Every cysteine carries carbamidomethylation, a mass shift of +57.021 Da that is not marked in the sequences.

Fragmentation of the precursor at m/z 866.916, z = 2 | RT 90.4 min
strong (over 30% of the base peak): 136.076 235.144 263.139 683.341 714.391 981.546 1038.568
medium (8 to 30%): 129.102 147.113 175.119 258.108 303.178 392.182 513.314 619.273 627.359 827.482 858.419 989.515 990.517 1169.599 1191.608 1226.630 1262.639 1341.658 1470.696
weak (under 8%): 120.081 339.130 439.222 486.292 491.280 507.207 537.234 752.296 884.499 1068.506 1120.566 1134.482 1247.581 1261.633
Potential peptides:
* YVEDGMGPGLSNPLGAR 99%
Share of listed intensity explained: 75%
Cleavages seen: 13 of 16
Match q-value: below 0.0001
Precursor neutral mass: 1731.817 Da
Residues the ladder does not order: Y1-V2, P13-L14, G15-A16
Fragment assignments:
  136.076 imm. Y
  175.119 y1+
  235.144 a2+
  263.139 b2+
  303.178 y3+
  392.182 b3+
  491.280 y10++
  507.207 b4+
  513.314 y5+
  627.359 y6+
  714.391 y7+
  752.296 b7+
  827.482 y8+
  858.419 precursor-NH3++
  884.499 y9+
  981.546 y10+
  1038.568 y11+
  1169.599 y12+
  1226.630 y13+
  1341.658 y14+
  1470.696 y15+

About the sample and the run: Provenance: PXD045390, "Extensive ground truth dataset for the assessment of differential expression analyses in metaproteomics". FASP (pure cultures, matrix 1) or S-Trap (matrices 2, 3) lysis and tryptic digestion, C18 desalting; peptides mixed at defined ratios; 1 µg on 75 cm C18 nanoLC, 140 min gradient, Orbitrap Exploris 480 DDA top15. The digest was prepared with trypsin. For these measurements the instrument was Orbitrap Exploris 480 and fragmentation was done by HCD.